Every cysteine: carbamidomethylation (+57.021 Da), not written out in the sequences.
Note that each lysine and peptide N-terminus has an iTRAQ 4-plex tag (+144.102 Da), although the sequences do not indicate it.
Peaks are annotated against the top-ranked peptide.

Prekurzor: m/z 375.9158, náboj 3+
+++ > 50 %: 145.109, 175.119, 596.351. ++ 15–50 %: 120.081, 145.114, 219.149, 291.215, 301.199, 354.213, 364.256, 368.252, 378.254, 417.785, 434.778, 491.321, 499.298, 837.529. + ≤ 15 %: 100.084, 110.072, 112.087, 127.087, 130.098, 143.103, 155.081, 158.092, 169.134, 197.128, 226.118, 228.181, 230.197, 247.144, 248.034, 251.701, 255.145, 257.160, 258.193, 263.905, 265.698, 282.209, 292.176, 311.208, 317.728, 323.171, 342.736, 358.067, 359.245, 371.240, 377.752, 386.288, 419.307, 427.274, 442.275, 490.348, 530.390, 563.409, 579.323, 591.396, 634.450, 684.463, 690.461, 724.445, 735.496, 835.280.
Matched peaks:
y1+ +R: 175.119
y3+ +PV: 371.240
y4+ +A: 442.275
y5+ +G: 499.298
y6+ +P: 596.351
y7++ +K: 434.778
b1+ +L: 258.193
b2+ +K: 530.390
b2++: 265.698
b4+ +PG: 684.463
b4++: 342.736
b5++ +A: 378.254
y1-NH3+: 158.092
y2-NH3+: 257.160
y3-NH3+: 354.213
y6-NH3+: 579.323
a1+: 230.197
int(PG-CO): 127.087
int(PG): 155.081
int(PV-CO): 169.134
int(PV): 197.128
int(PGA): 226.118
int(PGAP): 323.171
Imm-R-NH3: 112.087
cleaved tag: 145.109
Match: LKPGAPVR (confident, 99%)
Mods: only the fixed ones; Elemental formula: C46[13C]6H92N14[15N]2O11; Calculated monoisotopic mass: 1124.7273 Da; Precursor mass error: -1.6 ppm; Cleavages seen: 6 of 7; Protein match: Filamin-C (Flnc, Q8VHX6); Position in protein: 263-270; Neutral mass: 1124.726 Da; Residues the ladder does not order: P6-V7

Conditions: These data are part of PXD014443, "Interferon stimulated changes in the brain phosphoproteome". The biological material was derived from Mus musculus. Proteins were proteolysed with trypsin. Source instrument: Q Exactive.